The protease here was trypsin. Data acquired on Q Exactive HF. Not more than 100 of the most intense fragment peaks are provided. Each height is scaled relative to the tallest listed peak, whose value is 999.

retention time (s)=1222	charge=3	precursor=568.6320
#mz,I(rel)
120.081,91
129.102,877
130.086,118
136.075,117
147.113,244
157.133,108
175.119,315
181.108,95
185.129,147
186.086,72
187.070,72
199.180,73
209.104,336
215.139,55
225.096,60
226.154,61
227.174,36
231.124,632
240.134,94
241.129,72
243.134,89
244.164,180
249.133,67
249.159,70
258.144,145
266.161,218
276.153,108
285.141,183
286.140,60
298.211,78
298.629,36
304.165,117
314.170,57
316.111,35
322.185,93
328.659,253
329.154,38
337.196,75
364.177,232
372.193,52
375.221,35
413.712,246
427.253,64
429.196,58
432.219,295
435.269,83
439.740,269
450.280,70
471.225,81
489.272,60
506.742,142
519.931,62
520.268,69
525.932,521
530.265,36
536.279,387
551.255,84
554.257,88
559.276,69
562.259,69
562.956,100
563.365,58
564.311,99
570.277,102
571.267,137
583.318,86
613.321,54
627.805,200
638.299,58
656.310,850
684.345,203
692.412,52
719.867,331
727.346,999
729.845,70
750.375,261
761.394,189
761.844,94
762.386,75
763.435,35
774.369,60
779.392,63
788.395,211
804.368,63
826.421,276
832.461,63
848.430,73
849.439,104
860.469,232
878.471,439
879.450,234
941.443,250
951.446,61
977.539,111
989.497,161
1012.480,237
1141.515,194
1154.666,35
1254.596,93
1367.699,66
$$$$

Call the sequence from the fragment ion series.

The neutral mass is 1702.874 Da for the 3+ precursor at m/z 568.6320.

y ions read from the C-terminal end; the starting point is water plus a proton (19.018):
y1 175.119: +156.101 = R
y2 304.165: +129.046 = E
y3 432.219: +128.054 = Q
y5 656.310: +224.091 = a gap (could be H + S, in either order)
y6 727.346: +71.036 = A
y7 826.421: +99.075 = V
y8 941.443: +115.022 = D
y9 1012.480: +71.037 = A
y10 1141.515: +129.035 = E
y11 1254.596: +113.081 = L/I
y12 1367.699: +113.103 = L/I
From: last y ion; to: whole peptide (MH+); difference: 336.18 = an unresolved gap

Reading the b ions from the N-terminus, with a proton (1.007) as the start:
b2 266.161: +265.154 = a gap (could be H + K, in either order)
b3 337.196: +71.035 = A
b4 450.280: +113.084 = L/I
b5 563.365: +113.085 = L/I
b6 692.412: +129.047 = E
b8 878.471: +186.059 = a gap (could be A + D, or E + G, in either order)
b9 977.539: +99.068 = V

From these steps alone: [265.154 Da]ALLEADVA[224.091 Da]QER. Read L as L or I.

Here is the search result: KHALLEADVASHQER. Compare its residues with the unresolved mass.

The gap of 265.154 is KH, calculated 265.154.
The gap of 224.091 is SH, calculated 224.091.
The peptide's calculated mass is 1702.875 Da.

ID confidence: 0.99
What each peak is: internal AL-CO 157.133, y1 175.119, internal HA-CO 181.108, internal AL 185.129, internal AD 187.070, internal LL-CO 199.180, internal HA 209.104, internal LE-CO 215.139, internal SH 225.096, internal LL 227.174, internal VAS-H2O 240.134, internal LE 243.134, b2-NH3 249.133, internal VAS 258.144, b2 266.161, y4++ 285.141, internal ADV 286.140, internal ALL 298.211, y2 304.165, internal LEA 314.170, internal EAD 316.111, internal HAL 322.185, y5++ 328.659, b3 337.196, y6++ 364.177, y7++ 413.712, internal ALLE 427.253, internal LEAD 429.196, y3 432.219, internal HALL 435.269, b8++ 439.740, b4 450.280, y8++ 471.225, b9++ 489.272, y9++ 506.742, y14+++ 525.932, y10-H2O++ 562.259, prec-NH3+++ 562.956, b5 563.365, y10++ 571.267, y11++ 627.805, y5-H2O 638.299, y5 656.310, y12++ 684.345, b6 692.412, y13++ 719.867, y6 727.346, y14-H2O++ 779.392, y14++ 788.395, y7 826.421, b8-H2O 860.469, b8 878.471, y8 941.443, b9 977.539, y9 1012.480, y10 1141.515, y11 1254.596, y12 1367.699